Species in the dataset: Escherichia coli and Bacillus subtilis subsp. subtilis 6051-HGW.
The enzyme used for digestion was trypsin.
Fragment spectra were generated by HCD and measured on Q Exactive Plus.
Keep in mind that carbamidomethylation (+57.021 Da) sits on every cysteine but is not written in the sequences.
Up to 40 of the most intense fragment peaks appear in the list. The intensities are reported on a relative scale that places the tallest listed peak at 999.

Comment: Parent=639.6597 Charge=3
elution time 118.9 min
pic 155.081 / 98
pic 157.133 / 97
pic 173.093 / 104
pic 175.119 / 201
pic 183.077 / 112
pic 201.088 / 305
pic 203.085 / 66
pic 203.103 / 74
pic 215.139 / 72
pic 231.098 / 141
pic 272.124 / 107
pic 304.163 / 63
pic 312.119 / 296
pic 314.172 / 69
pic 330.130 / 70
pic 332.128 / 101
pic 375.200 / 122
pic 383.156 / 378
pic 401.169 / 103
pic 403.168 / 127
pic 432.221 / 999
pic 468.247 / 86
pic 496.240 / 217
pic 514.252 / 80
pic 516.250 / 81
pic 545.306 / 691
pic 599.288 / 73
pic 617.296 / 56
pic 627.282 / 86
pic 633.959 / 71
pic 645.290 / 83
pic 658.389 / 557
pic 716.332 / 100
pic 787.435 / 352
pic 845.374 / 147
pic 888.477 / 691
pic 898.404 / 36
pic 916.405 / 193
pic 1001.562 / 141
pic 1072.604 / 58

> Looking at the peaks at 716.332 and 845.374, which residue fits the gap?
Subtraction gives 129.042, which matches the residue mass of glutamate (E) (129.043).

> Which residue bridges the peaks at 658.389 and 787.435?
The interval measures 129.046 and matches glutamate (E), residue mass 129.043.

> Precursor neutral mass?
1915.957 Da, calculated as (m/z − 1.00728) × 3.

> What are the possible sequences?
EAEAIMAEAITEIIGAER
Confidence: 0.99

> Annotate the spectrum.
a2 173.09, y1 175.12, b2-H2O 183.08, b2 201.09, int MA 203.09, int TE-CO 203.10, int IT 215.14, int TE 231.10, int AEA 272.12, y2 304.16, b3-H2O 312.12, int EAI 314.17, b3 330.13, int MAE 332.13, y3 375.20, b4-H2O 383.16, b4 401.17, int MAEA 403.17, y4 432.22, b5-H2O 496.24, b5 514.25, y5 545.31, a6 617.30, b6-H2O 627.28, b6 645.29, y6 658.39, b7 716.33, y7 787.44, b8 845.37, y8 888.48, b9-H2O 898.40, b9 916.41, y9 1001.56, y10 1072.60